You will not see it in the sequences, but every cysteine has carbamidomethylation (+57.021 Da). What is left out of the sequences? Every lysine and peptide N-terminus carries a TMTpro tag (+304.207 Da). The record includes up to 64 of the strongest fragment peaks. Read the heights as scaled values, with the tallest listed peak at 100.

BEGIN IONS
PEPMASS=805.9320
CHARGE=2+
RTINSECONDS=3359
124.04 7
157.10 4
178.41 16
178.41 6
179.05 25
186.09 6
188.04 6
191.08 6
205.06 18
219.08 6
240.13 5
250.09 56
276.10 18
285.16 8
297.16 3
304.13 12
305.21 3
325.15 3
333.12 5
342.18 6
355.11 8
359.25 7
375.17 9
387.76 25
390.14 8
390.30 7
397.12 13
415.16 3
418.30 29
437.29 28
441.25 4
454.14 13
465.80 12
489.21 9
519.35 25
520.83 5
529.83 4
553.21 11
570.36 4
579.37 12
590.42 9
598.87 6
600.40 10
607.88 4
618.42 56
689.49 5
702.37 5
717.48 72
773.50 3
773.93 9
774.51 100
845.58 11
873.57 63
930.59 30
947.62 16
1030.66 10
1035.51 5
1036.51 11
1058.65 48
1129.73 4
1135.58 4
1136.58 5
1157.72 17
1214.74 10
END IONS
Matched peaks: 157.10 -> int VG; 179.05 -> y1; 186.09 -> int GQ; 191.08 -> int M[+15.9949]A-CO; 205.06 -> int GM[+15.9949]; 219.08 -> int M[+15.9949]A; 250.09 -> y2; 276.10 -> int GM[+15.9949]A; 285.16 -> int VGQ; 304.13 -> int VGM[+15.9949]; 305.21 -> intact tag; 333.12 -> y3-CH4SO; 342.18 -> int GVGQ; 375.17 -> int VGM[+15.9949]A; 390.14 -> y4-CH4SO; 390.30 -> a1; 397.12 -> y3; 418.30 -> b1; 454.14 -> y4; 489.21 -> y5-CH4SO; 519.35 -> b2; 553.21 -> y5; 590.42 -> a3; 600.40 -> b3-H2O; 618.42 -> b3; 689.49 -> a4; 717.48 -> b4; 773.93 -> precursor-CH4SO^2; 774.51 -> b5; 845.58 -> a6; 873.57 -> b6; 930.59 -> b7; 1030.66 -> a8; 1058.65 -> b8; 1129.73 -> a9; 1157.72 -> b9; 1214.74 -> b10
Interpretation: ITVVGVGQVGM[+15.9949]AC
Confidence: 99%
Modifications: oxidation on M11 | Mass error: +0.1 ppm | Intensity explained: 78% | Bond coverage: 12 of 12 | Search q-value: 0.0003 | Protein match: L-lactate dehydrogenase B chain (LDHB, P07195) | Location: 24-36 | Observed mass: 1609.849 Da | Cleavage: one end was not made by the enzyme

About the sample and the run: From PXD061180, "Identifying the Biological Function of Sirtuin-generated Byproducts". The sample was prepared from Homo sapiens. Sample conditions: strain: HCT116; material: cell lysate; extract: soluble fraction after 48-58 °C heat gradient; multiplexed treatments: water control, O-acetyl-ADP-ribose, ADP-ribose, nicotinamide, NAD, AMP (1 mM each). Protease used: trypsin. Acquired on Orbitrap Fusion Lumos with HCD.